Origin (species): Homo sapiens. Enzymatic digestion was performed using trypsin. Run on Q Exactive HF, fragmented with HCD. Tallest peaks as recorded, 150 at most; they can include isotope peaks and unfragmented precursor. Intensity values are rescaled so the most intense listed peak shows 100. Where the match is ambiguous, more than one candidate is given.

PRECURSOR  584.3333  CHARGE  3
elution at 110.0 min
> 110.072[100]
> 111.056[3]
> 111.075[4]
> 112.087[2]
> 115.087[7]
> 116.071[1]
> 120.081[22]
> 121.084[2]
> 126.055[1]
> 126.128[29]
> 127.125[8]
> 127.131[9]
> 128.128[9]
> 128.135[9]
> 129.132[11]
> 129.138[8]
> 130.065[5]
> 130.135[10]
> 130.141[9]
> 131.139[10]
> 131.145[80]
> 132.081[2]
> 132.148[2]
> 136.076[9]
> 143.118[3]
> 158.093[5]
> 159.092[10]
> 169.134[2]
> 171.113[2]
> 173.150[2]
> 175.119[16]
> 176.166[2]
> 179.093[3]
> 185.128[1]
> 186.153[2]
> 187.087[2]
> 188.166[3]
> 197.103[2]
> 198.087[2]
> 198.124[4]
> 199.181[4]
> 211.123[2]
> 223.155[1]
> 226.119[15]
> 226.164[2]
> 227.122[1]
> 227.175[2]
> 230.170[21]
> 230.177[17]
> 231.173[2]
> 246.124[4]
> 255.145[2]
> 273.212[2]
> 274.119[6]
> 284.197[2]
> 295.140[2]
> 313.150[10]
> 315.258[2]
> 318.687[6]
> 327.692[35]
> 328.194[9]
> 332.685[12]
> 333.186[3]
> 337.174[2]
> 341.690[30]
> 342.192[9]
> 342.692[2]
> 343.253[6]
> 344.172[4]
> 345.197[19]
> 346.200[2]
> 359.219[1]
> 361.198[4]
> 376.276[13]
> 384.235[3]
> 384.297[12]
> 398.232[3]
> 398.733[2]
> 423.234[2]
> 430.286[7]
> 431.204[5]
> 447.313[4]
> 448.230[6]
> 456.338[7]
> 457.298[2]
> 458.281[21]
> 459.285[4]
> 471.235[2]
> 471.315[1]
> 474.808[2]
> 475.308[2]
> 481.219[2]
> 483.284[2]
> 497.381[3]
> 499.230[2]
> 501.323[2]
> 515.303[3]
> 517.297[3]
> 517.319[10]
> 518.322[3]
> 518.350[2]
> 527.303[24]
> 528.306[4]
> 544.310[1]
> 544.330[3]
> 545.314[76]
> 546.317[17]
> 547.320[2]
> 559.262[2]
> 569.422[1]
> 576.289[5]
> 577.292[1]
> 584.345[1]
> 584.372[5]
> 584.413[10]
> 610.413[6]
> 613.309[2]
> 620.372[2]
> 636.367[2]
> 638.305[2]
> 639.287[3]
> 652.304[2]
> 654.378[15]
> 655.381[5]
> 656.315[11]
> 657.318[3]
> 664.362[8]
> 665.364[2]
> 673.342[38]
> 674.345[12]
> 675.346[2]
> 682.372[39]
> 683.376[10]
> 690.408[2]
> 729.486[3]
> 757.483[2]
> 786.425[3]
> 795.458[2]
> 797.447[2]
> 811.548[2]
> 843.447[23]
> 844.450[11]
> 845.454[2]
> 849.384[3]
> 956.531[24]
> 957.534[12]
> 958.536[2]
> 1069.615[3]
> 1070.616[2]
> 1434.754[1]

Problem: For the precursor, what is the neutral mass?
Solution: Taking the proton mass 1.00728 off the m/z and then multiplying by 3 gives 1749.978 Da.

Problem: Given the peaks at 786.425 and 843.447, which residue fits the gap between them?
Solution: Here the gap is 57.022, a match for glycine (G) with its residue mass of 57.021.

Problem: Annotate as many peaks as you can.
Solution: 110.072: H immonium, 111.075: H immonium isotope, 112.087: R-NH3 immonium, 126.128: tag reporter, 127.125: tag reporter, 127.131: tag reporter, 128.128: tag reporter, 128.135: tag reporter, 129.132: tag reporter, 129.138: tag reporter, 130.135: tag reporter, 130.141: tag reporter, 131.139: tag reporter, 131.145: tag reporter, 132.148: tag reporter isotope, 143.118: LG-CO internal, 158.093: y1-NH3, 159.092: W immonium, 171.113: LG internal, 175.119: y1, 198.124: PQ-CO internal, 199.181: IL-CO internal, 226.119: PQ internal, 227.122: PQ internal isotope, 227.175: IL internal, 230.170: whole tag, 231.173: whole tag isotope, 246.124: SW-CO internal, 274.119: SW internal, 284.197: ILG internal, 295.140: PQS-H2O internal, 313.150: PQS internal, 332.685: b4-H2O++, 333.186: b4-H2O++ isotope, 337.174: y5++, 341.690: b4++, 342.192: b4++ isotope, 342.692: b4++ 2nd isotope, 344.172: y2-NH3, 345.197: b1, 346.200: b1 isotope, 361.198: y2, 398.232: b5++, 398.733: b5++ isotope, 430.286: a2, 431.204: y3-NH3, 448.230: y3, 458.281: b2, 459.285: b2 isotope, 483.284: b7++, 499.230: PQSW internal, 517.319: a3, 518.322: a3 isotope, 527.303: b3-H2O, 528.306: b3-H2O isotope, 545.314: b3, 546.317: b3 isotope, 547.320: b3 2nd isotope, 559.262: y4-NH3, 576.289: y4, 577.292: y4 isotope, 654.378: a4, 655.381: a4 isotope, 656.315: y5-NH3, 657.318: y5-NH3 isotope, 664.362: b4-H2O, 665.364: b4-H2O isotope, 673.342: y5, 674.345: y5 isotope, 675.346: y5 2nd isotope, 682.372: b4, 683.376: b4 isotope, 786.425: y6, 795.458: b5, 843.447: y7, 844.450: y7 isotope, 845.454: y7 2nd isotope, 956.531: y8, 957.534: y8 isotope, 958.536: y8 2nd isotope, 1069.615: y9, 1070.616: y9 isotope

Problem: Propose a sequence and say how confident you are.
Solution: (tmt)-DLSHILGIPQSWR
Posterior probability: 0.99

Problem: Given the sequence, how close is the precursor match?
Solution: Calculation gives m/z 584.3316, hence an error of +3.0 ppm.

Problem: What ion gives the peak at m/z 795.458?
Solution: Ion: b5. m/z: 795.458. Corresponds to the first 5 residues (DLSHI), charge 1+.